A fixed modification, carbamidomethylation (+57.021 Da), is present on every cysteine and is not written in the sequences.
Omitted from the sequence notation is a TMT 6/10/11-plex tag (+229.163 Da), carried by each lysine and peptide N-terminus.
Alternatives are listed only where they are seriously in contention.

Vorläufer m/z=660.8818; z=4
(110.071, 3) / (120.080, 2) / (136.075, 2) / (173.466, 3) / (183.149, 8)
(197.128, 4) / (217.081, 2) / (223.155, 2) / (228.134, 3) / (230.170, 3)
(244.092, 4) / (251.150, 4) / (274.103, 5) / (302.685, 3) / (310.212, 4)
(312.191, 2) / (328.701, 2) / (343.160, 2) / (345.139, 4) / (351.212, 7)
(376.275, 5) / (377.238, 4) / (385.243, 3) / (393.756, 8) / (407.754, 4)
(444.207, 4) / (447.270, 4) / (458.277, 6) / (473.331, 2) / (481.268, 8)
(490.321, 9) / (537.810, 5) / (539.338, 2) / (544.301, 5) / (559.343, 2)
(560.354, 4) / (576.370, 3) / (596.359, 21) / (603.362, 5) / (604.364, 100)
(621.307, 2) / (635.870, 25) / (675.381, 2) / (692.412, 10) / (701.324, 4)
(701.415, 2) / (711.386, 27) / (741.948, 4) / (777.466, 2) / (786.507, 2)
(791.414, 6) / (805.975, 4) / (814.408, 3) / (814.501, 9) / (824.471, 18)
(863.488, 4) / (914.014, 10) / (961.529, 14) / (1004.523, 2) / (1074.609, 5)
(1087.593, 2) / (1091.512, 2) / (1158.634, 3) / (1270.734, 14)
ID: FLNPITDGAVLPVLHLN[Deamidated]GYK (very high)
Modifications: deamidation on N17; Calculated mass: 2639.5093 Da; Error: -4.2 ppm; Share of listed intensity explained: 82%; Organism: Chaetomium thermophilum; Precursor neutral mass: 2639.498 Da
Peak assignments:
y1 376.275
y2 539.338
y3 596.359
y4 711.386
y5 824.471
y6 961.529
y6++ 481.268
y7 1074.609
y7++ 537.810
y9 1270.734
y9++ 635.870
y10++ 692.412
y11++ 741.948
y12++ 777.466
y13++ 805.975
y14++ 863.488
y15++ 914.014
b1 377.238
b2 490.321
b3 604.364
b4 701.415
b5 814.501
b8 1087.593
b9 1158.634
a3 576.370
a5 786.507
int PV 197.128
int TD 217.081
int LH-CO 223.155
int LN 228.134
int DGA 244.092
int LH 251.150
int TDG 274.103
int VLP 310.212
int PIT 312.191
int DGAV 343.160
int TDGA 345.139
int PVLH 447.270
int PVLHL 560.354
int PVLHLN[Deamidated] 675.381
imm(H) 110.071
imm(F) 120.080
imm(Y) 136.075
cleaved tag 230.170

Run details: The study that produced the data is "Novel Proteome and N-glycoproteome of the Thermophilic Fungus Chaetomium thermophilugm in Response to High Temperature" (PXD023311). Sample source (organism): Thermochaetoides thermophila. Sample details: strain: CGMCC 3.17990; material: mycelium; medium: CCM medium; time: 3 days growth; temperature: 30, 50 and 55 °C mixed in one TMT set; fraction: 1. Enzyme: trypsin. Recorded with HCD fragmentation (instrument: Q Exactive Plus).